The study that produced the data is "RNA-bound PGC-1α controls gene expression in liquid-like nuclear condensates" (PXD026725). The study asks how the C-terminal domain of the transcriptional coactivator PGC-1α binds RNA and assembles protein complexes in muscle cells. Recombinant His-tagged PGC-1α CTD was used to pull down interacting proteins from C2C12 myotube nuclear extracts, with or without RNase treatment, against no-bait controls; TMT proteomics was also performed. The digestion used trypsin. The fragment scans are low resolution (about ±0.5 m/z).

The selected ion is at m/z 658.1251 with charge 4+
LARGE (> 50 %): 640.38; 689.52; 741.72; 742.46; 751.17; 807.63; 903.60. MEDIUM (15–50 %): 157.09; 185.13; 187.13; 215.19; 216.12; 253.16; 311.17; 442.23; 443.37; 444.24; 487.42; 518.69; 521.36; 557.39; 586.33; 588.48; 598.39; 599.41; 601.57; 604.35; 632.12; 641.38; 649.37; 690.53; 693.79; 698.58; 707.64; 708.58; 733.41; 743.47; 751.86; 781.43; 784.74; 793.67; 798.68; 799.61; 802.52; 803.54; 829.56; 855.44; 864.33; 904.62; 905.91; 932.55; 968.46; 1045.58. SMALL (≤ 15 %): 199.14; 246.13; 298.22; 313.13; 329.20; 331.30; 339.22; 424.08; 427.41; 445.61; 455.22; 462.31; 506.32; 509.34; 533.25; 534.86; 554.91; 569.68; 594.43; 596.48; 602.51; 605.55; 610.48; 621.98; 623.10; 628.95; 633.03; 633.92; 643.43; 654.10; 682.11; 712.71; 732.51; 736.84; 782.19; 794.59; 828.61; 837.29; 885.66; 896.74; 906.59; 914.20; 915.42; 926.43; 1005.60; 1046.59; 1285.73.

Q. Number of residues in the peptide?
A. Peptide length = 23 residues.

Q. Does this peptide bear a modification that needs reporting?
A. Modifications to report: none.

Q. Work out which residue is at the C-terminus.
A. Lysine, i.e. K.

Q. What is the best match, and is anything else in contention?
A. SKLQELNRVESESLLTLTTQLVK (prob. 99%)

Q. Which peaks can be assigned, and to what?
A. [(246.13, "y2"), (487.42, "y4"), (588.48, "y5"), (689.52, "y6"), (802.52, "y7"), (903.60, "y8"), (781.43, "y14^2+"), (329.20, "b3"), (586.33, "b5"), (534.86, "b9^2+"), (599.41, "b10^2+"), (707.64, "b12^2+"), (751.17, "b13^2+"), (807.63, "b14^2+"), (864.33, "b15^2+"), (199.14, "b2-NH3"), (311.17, "b3-H2O"), (798.68, "b14-H2O^2+"), (690.53, "y6 M+1"), (803.54, "y7 M+1"), (904.62, "y8 M+1")]

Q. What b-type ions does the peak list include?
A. b3, b5, b9, b10, b12, b13, b14 and b15.

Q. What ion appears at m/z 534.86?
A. Peak m/z 534.86 -> b9^2+: the first 9 residues (SKLQELNRV), charge 2+.

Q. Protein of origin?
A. Small ribosomal subunit protein mS27 (Mrps27, Q8BK72), residues 340 to 362.